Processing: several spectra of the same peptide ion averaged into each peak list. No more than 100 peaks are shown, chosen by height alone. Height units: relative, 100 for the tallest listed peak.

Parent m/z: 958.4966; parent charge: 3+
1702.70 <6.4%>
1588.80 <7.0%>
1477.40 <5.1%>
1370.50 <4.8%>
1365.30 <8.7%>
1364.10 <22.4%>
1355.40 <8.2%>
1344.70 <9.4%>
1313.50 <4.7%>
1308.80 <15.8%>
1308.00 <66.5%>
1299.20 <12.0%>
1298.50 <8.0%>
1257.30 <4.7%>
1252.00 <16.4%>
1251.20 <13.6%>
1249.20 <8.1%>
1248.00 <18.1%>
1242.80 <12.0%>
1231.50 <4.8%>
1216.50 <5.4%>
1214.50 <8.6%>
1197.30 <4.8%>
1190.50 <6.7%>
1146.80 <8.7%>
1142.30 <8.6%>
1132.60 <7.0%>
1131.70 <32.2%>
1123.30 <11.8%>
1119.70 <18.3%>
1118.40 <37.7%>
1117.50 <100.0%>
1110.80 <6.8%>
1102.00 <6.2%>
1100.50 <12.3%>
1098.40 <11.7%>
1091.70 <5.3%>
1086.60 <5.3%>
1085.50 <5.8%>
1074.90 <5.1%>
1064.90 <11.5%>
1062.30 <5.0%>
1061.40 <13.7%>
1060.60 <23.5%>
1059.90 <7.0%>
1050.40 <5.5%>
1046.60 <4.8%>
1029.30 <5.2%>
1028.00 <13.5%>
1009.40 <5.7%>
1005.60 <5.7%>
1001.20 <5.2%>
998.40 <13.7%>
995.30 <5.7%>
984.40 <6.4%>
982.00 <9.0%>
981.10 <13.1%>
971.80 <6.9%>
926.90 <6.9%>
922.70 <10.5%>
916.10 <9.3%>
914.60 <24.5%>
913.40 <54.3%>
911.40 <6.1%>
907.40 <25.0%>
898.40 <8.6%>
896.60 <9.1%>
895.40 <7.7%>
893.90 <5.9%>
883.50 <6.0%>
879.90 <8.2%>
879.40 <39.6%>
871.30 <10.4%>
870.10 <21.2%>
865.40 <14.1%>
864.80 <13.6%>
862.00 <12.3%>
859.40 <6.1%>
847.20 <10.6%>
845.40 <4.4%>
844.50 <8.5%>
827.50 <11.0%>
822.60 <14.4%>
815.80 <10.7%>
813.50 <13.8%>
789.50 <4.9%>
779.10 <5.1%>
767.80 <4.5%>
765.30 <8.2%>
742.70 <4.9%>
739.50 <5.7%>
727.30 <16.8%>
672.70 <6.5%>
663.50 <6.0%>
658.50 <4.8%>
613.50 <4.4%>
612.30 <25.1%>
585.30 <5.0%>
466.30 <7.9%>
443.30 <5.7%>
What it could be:
  SLDKPM(+15.99)GVIAGSLEDGGIGFWDPAAILK, confident
Modified residues: oxidation on M6
Formula: C130H205N31O40S
From protein: Protein transport protein sec31 (sec31, O13637)
Residues: 74-101
Protein's organism: Schizosaccharomyces pombe
Order not fixed by the main ion series: S1-G11, S12-L13, E14-D15, P23-A25
Peak labels: y_10 at 1117.50; b_26²⁺ at 1308.00; y_8 at 913.40; b_18²⁺ at 879.40; y_10+i at 1118.40; b_22²⁺ at 1131.70; y_6 at 612.30; b_19²⁺ at 907.40; y_8+i at 914.60; y_9 at 1060.60; b_27²⁺ at 1364.10; y_7 at 727.30; b_17²⁺ at 822.60; b_17-H2O²⁺ at 813.50; y_9+i at 1061.40; b_25²⁺ at 1251.20; b_20²⁺ at 981.10; y_10-NH3 at 1100.50; y_21²⁺ or b_21-H2O²⁺ at 1064.90; y_13 at 1344.70; b_19-H2O²⁺ at 898.40; b_15²⁺ at 765.30; y_15 at 1588.80; b_11 at 1085.50

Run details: Taxon: Schizosaccharomyces pombe. Fragmentation used: CID. Fragment masses are of low resolution, good to about 0.5 m/z.